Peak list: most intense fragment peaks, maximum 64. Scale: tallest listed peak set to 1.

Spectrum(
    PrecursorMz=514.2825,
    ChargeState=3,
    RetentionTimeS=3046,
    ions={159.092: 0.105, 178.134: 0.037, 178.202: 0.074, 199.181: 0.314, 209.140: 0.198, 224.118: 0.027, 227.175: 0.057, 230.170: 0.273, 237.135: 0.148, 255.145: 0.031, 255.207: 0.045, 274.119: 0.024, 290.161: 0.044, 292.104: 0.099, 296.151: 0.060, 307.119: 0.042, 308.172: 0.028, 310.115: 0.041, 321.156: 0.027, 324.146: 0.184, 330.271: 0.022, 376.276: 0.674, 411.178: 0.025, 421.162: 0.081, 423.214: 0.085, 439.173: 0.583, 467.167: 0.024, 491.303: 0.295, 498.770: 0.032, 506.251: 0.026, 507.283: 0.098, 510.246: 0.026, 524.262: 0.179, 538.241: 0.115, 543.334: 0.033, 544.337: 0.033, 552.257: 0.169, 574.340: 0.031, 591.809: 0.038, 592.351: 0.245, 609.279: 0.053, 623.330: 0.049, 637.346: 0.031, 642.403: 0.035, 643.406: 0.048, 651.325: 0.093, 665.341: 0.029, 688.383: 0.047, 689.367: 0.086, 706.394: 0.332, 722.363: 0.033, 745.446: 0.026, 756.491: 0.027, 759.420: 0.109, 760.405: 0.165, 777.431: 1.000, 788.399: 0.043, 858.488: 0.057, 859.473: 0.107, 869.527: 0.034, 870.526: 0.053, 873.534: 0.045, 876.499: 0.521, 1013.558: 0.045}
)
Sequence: ILDWHVANTDK[TMT6plex] - 0.99
Monoisotopic mass: 1539.8248 Da | Error: +0.5 ppm | Share of listed intensity explained: 81% | Backbone bonds with an ion: 8 of 10 | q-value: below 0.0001 | Taxon: Mus musculus | Residues the ladder does not order: D3-W4
Marked peaks: 777.431 y5, 376.276 y1, 439.173 internal DWH, 876.499 y6, 706.394 y4, 199.181 a2, 491.303 y2, 230.170 tag ion, 592.351 y3, 209.140 internal HV-CO, 324.146 internal WH, 552.257 internal LDWH, 760.405 y5-NH3, 237.135 internal HV, 538.241 internal DWHV, 759.420 y5-H2O, 859.473 y6-NH3, 159.092 immonium W, 507.283 y7++, 689.367 y4-NH3, 423.214 internal WHV, 296.151 internal WH-CO, 227.175 b2, 858.488 y6-H2O, 688.383 y4-H2O, 1013.558 y7, 591.809 y8-NH3++, 498.770 y7-NH3++, 637.346 a5, 574.340 y3-H2O, 665.341 b5, 308.172 internal HVA

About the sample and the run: Taxonomy: Mus musculus. Experimental condition: run type: fraction series; material: liver; genotype: Hlcs floxed; time: 24 h fasted; tmt mix: eGFP-injected control and iCre-injected Hlcs liver knockout; fraction: 3. The digesting enzyme was trypsin. Run on Orbitrap Fusion Lumos, fragmented with HCD.